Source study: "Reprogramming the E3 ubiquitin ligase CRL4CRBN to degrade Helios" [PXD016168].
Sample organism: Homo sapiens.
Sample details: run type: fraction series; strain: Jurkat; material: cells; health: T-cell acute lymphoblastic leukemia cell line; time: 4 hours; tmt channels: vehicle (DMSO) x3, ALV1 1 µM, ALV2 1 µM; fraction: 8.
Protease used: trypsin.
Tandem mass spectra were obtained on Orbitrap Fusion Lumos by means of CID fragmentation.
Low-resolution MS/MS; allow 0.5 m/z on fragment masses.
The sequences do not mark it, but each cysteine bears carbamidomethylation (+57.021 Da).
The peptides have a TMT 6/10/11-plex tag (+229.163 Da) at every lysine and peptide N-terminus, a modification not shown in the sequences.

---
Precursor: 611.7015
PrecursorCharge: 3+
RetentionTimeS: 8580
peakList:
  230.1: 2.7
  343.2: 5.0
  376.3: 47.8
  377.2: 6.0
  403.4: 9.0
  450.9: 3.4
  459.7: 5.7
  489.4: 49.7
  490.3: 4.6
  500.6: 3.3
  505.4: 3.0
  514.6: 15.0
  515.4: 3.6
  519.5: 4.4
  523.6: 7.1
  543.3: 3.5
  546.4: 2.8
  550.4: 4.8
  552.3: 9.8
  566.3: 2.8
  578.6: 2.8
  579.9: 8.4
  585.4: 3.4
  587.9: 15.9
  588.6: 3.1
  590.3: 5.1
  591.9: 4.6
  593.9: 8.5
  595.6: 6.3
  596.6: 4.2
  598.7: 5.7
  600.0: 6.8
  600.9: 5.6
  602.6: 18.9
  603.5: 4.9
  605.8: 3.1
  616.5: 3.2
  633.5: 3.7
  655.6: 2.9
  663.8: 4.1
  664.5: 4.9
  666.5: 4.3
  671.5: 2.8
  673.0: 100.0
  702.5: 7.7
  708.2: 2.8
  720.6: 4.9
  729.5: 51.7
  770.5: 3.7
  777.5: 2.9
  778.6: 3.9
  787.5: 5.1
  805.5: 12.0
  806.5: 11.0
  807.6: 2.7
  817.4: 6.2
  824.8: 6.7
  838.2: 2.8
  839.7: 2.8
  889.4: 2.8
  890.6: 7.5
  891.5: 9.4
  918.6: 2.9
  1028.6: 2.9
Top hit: IPYVDTQGQLIK - 0.99
Modified residues: only the fixed ones | Chemical formula: C79[13C]8H143N17[15N]2O23 | Monoisotopic mass: 1832.0813 Da | Error: +0.7 ppm | Share of listed intensity explained: 55% | Cleavages seen: 9 of 11 | Species: Homo sapiens
Peak labels: 376.3 -> y1; 489.4 -> y2; 602.6 -> y3; 787.5 -> y5; 343.2 -> b1; 702.5 -> b4; 817.4 -> b5; 918.6 -> b6; 552.3 -> b8++; 673.0 -> b10++; 729.5 -> b11++; 1028.6 -> b7-H2O; 377.2 -> y1 iso1; 490.3 -> y2 iso1